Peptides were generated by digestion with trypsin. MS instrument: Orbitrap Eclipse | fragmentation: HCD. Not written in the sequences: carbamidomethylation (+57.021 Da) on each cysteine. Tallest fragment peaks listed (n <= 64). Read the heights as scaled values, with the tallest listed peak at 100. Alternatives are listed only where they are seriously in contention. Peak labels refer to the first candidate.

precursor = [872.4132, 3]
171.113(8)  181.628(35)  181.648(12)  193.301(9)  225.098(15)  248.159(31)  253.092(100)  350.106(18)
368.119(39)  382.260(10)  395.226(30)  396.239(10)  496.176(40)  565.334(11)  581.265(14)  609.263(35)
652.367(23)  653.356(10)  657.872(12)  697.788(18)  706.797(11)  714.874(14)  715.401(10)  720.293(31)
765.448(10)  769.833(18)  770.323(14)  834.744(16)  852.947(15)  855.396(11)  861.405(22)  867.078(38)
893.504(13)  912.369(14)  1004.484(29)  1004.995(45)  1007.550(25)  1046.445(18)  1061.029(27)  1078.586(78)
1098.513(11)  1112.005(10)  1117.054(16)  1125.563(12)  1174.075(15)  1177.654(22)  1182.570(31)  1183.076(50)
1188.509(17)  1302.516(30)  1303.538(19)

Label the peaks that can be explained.
ion	m/z
y2 +TK	248.159
y3 +F	395.226
y5 +GL	565.334
y6 +S	652.367
y7 +L	765.448
y8 +Q	893.504
y9 +N	1007.550
y10 +A	1078.586
y11 +V	1177.654
y13²⁺ +NH	714.874
y15²⁺ +FE	852.947
y18²⁺ +STD	1004.484
y19²⁺ +L	1061.029
b2 +DH	253.092
b3-NH3	350.106
a2	225.098
internal VA	171.113

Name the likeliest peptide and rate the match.
DHNQLSTDFENHVANQLSGLFTK, probability 0.90